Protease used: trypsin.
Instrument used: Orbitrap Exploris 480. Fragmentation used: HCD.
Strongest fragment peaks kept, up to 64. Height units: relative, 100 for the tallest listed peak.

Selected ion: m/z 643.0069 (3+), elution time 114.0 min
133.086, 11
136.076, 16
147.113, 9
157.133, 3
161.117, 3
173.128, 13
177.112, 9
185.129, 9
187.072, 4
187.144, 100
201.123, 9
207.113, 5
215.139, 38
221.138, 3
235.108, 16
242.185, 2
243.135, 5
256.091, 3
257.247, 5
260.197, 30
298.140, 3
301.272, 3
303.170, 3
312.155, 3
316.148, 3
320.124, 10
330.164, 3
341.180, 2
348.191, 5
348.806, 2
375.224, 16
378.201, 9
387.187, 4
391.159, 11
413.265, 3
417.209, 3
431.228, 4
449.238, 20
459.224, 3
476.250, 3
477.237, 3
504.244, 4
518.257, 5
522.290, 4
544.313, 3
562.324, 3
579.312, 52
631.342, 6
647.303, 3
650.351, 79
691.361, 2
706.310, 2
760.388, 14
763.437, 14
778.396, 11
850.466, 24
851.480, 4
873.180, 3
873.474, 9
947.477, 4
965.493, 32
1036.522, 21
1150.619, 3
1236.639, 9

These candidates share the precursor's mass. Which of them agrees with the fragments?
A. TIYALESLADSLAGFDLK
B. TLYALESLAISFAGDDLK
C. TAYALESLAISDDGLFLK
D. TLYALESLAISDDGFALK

Option A: TIYALESLADSLAGFDLK. Matched fragment ions of the b and y series: 17 for A, 12 for B, 2 for C and 12 for D.

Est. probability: 99%
Fragment annotation:
  147.113 y(1)
  260.197 y(2)
  375.224 y(3)
  522.290 y(4)
  579.312 y(5)
  650.351 y(6)
  763.437 y(7)
  850.466 y(8)
  965.493 y(9)
  1036.522 y(10)
  1236.639 y(12)
  215.139 b(2)
  378.201 b(3)
  449.238 b(4)
  562.324 b(5)
  691.361 b(6)
  778.396 b(7)
  242.185 y(2)-H2O
  947.477 y(9)-H2O
  431.228 b(4)-H2O
  544.313 b(5)-H2O
  760.388 b(7)-H2O
  873.474 b(8)-H2O
  187.144 a(2)
  157.133 internal-AL-CO
  173.128 internal-SL-CO
  185.129 internal-AL
  187.072 internal-AD
  201.123 internal-SL
  207.113 internal-YA-CO
  235.108 internal-YA
  243.135 internal-LE
  298.140 internal-DSL-H2O
  312.155 internal-LES-H2O
  316.148 internal-DSL
  320.124 internal-GFD
  330.164 internal-LES
  348.191 internal-IYA
  387.187 internal-SLAD
  391.159 internal-AGFD
  477.237 internal-YALE
  136.076 immonium Y